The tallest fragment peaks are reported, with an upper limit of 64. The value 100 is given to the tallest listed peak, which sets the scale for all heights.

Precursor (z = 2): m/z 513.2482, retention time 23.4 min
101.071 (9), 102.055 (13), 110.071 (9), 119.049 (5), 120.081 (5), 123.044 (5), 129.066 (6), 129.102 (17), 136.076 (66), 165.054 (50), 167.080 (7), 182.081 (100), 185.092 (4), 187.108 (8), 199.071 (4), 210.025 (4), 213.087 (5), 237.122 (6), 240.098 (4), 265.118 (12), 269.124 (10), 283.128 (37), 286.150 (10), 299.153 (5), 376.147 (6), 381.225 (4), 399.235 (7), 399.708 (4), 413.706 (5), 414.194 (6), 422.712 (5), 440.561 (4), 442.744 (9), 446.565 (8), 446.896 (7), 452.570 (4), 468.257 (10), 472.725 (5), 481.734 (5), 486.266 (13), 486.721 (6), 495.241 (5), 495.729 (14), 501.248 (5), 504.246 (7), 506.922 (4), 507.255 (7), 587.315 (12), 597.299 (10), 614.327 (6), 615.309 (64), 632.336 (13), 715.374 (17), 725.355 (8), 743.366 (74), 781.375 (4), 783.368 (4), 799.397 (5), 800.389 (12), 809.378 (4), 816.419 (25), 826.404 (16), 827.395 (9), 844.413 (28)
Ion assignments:
y1	182.08
y2	283.13
b2	286.15
b3	399.24
b4	486.27
b5	615.31
b6	743.37
b7	844.41
b7++	422.71
y2-H2O	265.12
b2-NH3	269.12
b3-H2O	381.23
b4-H2O	468.26
b5-H2O	597.30
b5-H2O++	299.15
b6-H2O	725.36
b7-H2O	826.40
b7-NH3	827.40
b7-H2O++	413.71
b7-NH3++	414.19
a1	102.06
a5	587.32
a6	715.37
a7	816.42
precursor-H2O++	504.25
imm Q	101.07
imm Y	136.08
Candidate: ERISEQTY - 0.99
Elemental formula: C43H68N12O17
Calculated monoisotopic mass: 1024.4825 Da
Bonds covered: 6 of 7
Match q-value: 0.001
Source protein: Syntaxin-binding protein 1 (STXBP1, P61764)
Residues: 466-473
Observed mass: 1024.482 Da
Peptide ends: one end was not made by the enzyme

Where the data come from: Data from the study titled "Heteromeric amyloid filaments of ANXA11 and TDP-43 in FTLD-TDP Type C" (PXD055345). The sample is from Homo sapiens. The sample: material: prefrontal cortex, sarkosyl-insoluble filament extract; clinical group: FTLD-TDP type C; extract: sarkosyl-insoluble, chymotrypsin digest; fraction: 1. Protein cleavage by chymotrypsin. MS/MS on Q Exactive Plus, fragmentation by HCD.